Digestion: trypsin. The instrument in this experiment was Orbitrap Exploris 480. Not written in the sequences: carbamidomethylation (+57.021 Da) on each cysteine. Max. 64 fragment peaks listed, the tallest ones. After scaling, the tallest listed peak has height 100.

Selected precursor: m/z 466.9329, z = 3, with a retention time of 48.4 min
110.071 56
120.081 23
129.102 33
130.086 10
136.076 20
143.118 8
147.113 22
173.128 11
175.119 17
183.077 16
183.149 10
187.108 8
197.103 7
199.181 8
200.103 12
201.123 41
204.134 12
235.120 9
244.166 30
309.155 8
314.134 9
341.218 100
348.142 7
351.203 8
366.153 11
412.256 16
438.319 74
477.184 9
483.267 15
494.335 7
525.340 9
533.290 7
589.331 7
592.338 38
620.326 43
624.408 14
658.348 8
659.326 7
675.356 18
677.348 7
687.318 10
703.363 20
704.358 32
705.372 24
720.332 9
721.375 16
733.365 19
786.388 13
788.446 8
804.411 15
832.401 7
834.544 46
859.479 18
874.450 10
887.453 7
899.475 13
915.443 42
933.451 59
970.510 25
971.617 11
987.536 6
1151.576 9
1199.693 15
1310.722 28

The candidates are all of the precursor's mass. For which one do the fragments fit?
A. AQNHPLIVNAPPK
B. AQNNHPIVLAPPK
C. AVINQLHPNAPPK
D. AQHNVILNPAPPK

B

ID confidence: 99%
Assignments: 147.113 [y1] | 244.166 [y2] | 341.218 [y3] | 412.256 [y4] | 525.340 [y5] | 624.408 [y6] | 834.544 [y8] | 1199.693 [y11] | 200.103 [b2] | 874.450 [b8] | 987.536 [b9] | 129.102 [y1-H2O] | 130.086 [y1-NH3] | 1310.722 [y12-NH3] | 183.077 [b2-NH3] | 970.510 [b9-NH3] | 366.153 [int. NNH] | 494.335 [int. PIVLA] | 110.071 [imm(H)]